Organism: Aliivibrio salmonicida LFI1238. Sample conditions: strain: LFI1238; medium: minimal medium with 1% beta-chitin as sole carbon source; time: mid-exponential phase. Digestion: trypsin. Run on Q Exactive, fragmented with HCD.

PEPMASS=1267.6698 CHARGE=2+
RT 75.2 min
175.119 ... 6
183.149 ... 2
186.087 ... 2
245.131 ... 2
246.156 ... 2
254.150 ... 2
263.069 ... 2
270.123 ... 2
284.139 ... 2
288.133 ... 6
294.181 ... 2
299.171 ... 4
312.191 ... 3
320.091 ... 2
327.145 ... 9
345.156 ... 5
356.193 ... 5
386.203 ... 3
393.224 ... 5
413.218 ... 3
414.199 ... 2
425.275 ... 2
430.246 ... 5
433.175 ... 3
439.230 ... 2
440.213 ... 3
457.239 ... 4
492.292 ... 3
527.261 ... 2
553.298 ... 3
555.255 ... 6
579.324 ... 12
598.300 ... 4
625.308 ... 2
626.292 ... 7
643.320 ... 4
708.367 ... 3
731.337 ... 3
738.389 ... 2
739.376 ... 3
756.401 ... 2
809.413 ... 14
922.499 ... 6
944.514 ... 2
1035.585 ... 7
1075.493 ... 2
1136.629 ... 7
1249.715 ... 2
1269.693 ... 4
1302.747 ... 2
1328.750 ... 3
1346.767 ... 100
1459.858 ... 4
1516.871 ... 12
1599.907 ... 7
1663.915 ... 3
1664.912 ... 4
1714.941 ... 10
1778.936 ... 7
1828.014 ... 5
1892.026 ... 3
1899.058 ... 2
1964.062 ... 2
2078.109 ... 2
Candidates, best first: {"WTGINALDM[Oxidation]GIPLTLITESVFAR": "99%"}
PTMs: oxidation on M9
Elemental formula: C115H184N28O34S
Precursor error: +0.0 ppm
Share of listed intensity explained: 87%
Bond coverage: 19 of 22
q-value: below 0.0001
Neutral mass: 2533.325 Da
Residues whose order the peaks leave open: W1-T2, I4-A6
Labelled peaks:
175.119 ... 6 y1+
183.149 ... 2 unknown
186.087 ... 2 NA internal
245.131 ... 2 unknown
246.156 ... 2 y2+
254.150 ... 2 unknown
263.069 ... 2 DM[Oxidation] internal
270.123 ... 2 b2-H2O+
284.139 ... 2 unknown
288.133 ... 6 b2+
294.181 ... 2 PLT-H2O internal
299.171 ... 4 INA internal
312.191 ... 3 PLT internal
320.091 ... 2 DM[Oxidation]G internal
327.145 ... 9 b3-H2O+
345.156 ... 5 b3+
356.193 ... 5 GINA internal
386.203 ... 3 TGIN internal
393.224 ... 5 y3+
413.218 ... 3 unknown
414.199 ... 2 NALD internal
425.275 ... 2 IPLT internal
430.246 ... 5 unknown
433.175 ... 3 LDM[Oxidation]G internal
439.230 ... 2 unknown
440.213 ... 3 unknown
457.239 ... 4 unknown
492.292 ... 3 y4+
527.261 ... 2 unknown
553.298 ... 3 unknown
555.255 ... 6 b5-NH3+
579.324 ... 12 y5+
598.300 ... 4 unknown
625.308 ... 2 b6-H2O+
626.292 ... 7 b6-NH3+
643.320 ... 4 b6+
708.367 ... 3 y6+
731.337 ... 3 unknown
738.389 ... 2 b7-H2O+
739.376 ... 3 b7-NH3+
756.401 ... 2 b7+
809.413 ... 14 y7+
922.499 ... 6 y8+
944.514 ... 2 unknown
1035.585 ... 7 y9+
1075.493 ... 2 b10+
1136.629 ... 7 y10+
1249.715 ... 2 y11+
1269.693 ... 4 unknown
1302.747 ... 2 unknown
1328.750 ... 3 y12-H2O+
1346.767 ... 100 y12+
1459.858 ... 4 y13+
1516.871 ... 12 y14+
1599.907 ... 7 y15-CH4SO+
1663.915 ... 3 y15+
1664.912 ... 4 y15+ iso1
1714.941 ... 10 y16-CH4SO+
1778.936 ... 7 y16+
1828.014 ... 5 y17-CH4SO+
1892.026 ... 3 y17+
1899.058 ... 2 y18-CH4SO+
1964.062 ... 2 unknown
2078.109 ... 2 b20-CH4SO+